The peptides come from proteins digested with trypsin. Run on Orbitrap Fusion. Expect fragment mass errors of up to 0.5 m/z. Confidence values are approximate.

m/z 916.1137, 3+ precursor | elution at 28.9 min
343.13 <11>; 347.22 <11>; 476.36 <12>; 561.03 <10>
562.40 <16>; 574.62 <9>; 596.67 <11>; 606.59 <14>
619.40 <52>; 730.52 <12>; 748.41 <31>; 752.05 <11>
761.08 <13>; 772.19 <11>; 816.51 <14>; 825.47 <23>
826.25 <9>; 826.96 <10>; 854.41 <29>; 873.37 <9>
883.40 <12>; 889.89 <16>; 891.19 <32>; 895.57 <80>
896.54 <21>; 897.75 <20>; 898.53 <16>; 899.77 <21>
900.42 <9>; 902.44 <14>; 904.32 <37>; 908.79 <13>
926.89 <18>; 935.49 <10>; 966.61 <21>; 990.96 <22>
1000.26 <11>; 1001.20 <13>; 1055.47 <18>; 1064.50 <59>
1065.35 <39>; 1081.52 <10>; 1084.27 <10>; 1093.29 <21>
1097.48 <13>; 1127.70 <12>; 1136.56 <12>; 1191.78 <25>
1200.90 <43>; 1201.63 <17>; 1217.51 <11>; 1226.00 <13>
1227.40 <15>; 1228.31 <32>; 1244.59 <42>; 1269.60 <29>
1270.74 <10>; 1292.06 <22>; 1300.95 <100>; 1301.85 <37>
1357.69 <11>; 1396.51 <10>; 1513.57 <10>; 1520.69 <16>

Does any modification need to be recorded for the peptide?
No, nothing to report.

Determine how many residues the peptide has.
The peptide is 26 residues long.

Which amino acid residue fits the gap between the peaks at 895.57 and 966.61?
Peak-to-peak difference 71.04; matches alanine (A), residue mass 71.04.

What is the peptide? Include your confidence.
ITLKPNEGTTTAYSGDMAFEGSQSLK (confidence 0.99)

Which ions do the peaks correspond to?
1300.95 b25 2+, 895.57 y8, 1064.50 b20 2+, 619.40 y6, 1200.90 b23 2+, 891.19 b17 2+, 748.41 y7, 1269.60 y12, 1191.78 b23-H2O 2+, 825.47 b16 2+ or a8, 990.96 b19-H2O 2+, 896.54 y8 iso1, 966.61 y9, 1093.29 b21 2+, 926.89 b18 2+, 1055.47 b10 or b20-H2O 2+, 562.40 y5, 816.51 b16-H2O 2+, 1097.48 y10 or y21 2+, 1136.56 b22 2+, 1127.70 b22-H2O 2+, 730.52 b14-H2O 2+ or y7-H2O, 347.22 y3, 1000.26 b19 2+, 1084.27 b21-H2O 2+, 1270.74 y12 iso1

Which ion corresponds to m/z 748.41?
m/z 748.41 = y7; the last 7 residues (EGSQSLK), charge 1+.

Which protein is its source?
Uncharacterized protein (B2M23_13860, A0AAC9W447), residues 410 to 435.

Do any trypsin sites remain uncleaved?
It has none.

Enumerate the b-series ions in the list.
b17, b18, b19, b20, b21, b22, b23 and b25.